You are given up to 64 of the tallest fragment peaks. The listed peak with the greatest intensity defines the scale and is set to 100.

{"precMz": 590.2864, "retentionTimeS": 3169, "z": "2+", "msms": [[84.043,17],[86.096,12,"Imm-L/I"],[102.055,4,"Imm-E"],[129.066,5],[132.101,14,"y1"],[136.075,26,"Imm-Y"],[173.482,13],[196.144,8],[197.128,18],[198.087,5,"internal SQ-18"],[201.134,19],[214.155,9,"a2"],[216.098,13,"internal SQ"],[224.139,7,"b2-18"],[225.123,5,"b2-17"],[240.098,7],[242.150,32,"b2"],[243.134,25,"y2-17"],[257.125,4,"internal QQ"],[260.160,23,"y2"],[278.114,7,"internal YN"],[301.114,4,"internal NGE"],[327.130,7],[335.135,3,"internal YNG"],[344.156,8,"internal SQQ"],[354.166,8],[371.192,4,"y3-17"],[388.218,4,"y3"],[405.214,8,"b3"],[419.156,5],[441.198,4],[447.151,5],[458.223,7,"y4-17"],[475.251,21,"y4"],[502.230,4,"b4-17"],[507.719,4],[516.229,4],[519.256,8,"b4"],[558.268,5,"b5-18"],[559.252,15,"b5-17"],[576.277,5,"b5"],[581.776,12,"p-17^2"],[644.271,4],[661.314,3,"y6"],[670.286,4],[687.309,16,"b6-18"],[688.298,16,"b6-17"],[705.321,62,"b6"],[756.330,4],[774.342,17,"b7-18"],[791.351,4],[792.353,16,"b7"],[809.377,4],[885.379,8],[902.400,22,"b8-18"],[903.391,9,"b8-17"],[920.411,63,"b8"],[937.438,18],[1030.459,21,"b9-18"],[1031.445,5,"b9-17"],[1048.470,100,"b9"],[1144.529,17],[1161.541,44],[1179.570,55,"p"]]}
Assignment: QLYNGESQQL 99%
Modifications: none
Chemical formula: C50H78N14O19
Precursor mass error: +1.3 ppm
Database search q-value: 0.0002
Species: Homo sapiens

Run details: The specimen is from Homo sapiens. The sample: run type: fraction series; strain: SK-N-MC expressing HLA-A*02:01; material: cells; health: Ewing sarcoma; treatment: untreated; extract: HLA class I peptides (bb7.2 immunoprecipitation); fraction: 4. Data were acquired on peptides that had not been treated with a protease. The data come from Orbitrap Fusion.